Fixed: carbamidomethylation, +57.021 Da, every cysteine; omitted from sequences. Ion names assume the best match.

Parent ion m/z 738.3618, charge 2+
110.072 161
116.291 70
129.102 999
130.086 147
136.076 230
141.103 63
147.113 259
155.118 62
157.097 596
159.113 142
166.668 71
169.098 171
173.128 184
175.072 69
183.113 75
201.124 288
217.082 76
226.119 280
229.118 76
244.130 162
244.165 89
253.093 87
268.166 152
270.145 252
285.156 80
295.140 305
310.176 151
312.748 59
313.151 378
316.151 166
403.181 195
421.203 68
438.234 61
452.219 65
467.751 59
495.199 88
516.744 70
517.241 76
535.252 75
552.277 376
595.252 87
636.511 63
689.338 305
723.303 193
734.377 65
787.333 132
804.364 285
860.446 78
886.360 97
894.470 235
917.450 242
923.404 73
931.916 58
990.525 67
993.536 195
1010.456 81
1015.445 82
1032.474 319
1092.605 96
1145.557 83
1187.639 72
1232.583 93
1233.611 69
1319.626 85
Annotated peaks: y(1) at 147.113, y(2) at 310.176, y(3) at 438.234, y(4) at 552.277, y(5) at 689.338, y(6) at 804.364, y(7) at 917.450, y(8) at 1032.474, y(8)^2+ at 516.744, y(9) at 1145.557, y(10) at 1232.583, y(11) at 1319.626, b(1) at 157.097, b(2) at 244.130, y(1)-NH3 at 130.086, y(4)-NH3 at 535.252, y(6)-NH3 at 787.333, y(8)-NH3 at 1015.445, b(2)-H2O at 226.119, b(3)-H2O at 313.151, a(1) at 129.102, internal-SL-CO at 173.128, internal-SS at 175.072, internal-SL-H2O at 183.113, internal-SL at 201.124, internal-LD at 229.118, internal-DH at 253.093, internal-SLD at 316.151, internal-SSLD at 403.181, imm H at 110.072, imm Y at 136.076, y(8)^2+ 13C at 517.241
Proposed sequence: [+43.0058]-LSSLDIDHNQYK - very strong
Modified residues: carbamylation on the N-terminus
Formula: C63H98N18O23
Precursor error: +2.6 ppm
Intensity explained: 67%
Bonds covered: 11 of 11
Neutral mass: 1474.709 Da
Order taken from the database: none

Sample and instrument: The sample analysed here came from Homo sapiens. Conditions of this sample: clinical group: histologically normal; time: adult; material: esophagus; extract: basic reversed-phase peptide fractionation; method: basic reversed-phase fractionation, LTQ Orbitrap Velos; fraction: 04. Acquired with HCD fragmentation.